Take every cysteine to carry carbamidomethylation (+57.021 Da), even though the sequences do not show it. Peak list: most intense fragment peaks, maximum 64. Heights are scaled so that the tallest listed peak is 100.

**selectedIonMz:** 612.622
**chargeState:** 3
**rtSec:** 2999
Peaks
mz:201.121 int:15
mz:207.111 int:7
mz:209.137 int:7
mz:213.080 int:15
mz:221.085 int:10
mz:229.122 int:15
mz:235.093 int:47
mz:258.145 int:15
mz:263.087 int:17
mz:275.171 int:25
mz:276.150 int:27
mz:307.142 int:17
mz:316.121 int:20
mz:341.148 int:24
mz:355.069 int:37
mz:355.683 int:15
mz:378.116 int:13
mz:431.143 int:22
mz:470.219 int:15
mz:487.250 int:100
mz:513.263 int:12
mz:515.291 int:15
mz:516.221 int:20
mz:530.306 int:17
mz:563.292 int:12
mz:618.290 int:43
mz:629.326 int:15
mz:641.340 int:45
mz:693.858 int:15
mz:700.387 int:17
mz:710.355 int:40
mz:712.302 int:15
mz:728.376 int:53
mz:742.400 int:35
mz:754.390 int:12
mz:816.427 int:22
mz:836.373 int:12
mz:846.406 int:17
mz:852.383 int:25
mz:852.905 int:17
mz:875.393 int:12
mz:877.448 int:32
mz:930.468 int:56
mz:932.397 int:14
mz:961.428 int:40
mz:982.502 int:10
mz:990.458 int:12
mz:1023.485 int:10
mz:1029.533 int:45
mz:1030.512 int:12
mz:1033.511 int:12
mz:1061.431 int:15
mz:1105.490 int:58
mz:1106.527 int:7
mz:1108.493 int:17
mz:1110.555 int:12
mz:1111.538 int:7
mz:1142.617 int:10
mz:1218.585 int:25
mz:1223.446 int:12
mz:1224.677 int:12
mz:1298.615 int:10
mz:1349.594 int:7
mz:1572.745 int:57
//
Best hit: RLEGGQSFDDLMPDQK
Conf.: 0.99
Modified residues: none
Molecular formula: C77H122N22O28S
Theoretical neutral mass: 1834.8520 Da
Matched intensity: 39%
Protein match: creatine kinase (CKB, A0A8C7NGV3)
Protein positions: 383-398
Protein's organism: Oncorhynchus mykiss
Measured neutral mass: 1834.844 Da
Annotated peaks:
y2-NH3 258.145
y2 275.171
int(PDQ) 341.148
b7-H2O²⁺ 355.683
y4-NH3 470.219
y4 487.250
y5 618.290
b6 641.340
b7-H2O 710.355
b7 728.376
b15-H2O²⁺ 836.373
y7 846.406
y8 961.428
b9 990.458
b10 1105.490
y9 1108.493
b11 1218.585
b12 1349.594

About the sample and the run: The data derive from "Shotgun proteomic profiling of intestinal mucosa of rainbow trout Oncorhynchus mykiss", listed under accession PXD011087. Material from Oncorhynchus mykiss was analysed. Sample details: material: posterior intestinal mucosa; treatment: Yersinia ruckeri biotype 2 (A7959-11) bath exposure; time: 3 days post exposure; extract: FASP tryptic digest. Cleaved with trypsin. Run on TripleTOF 5600.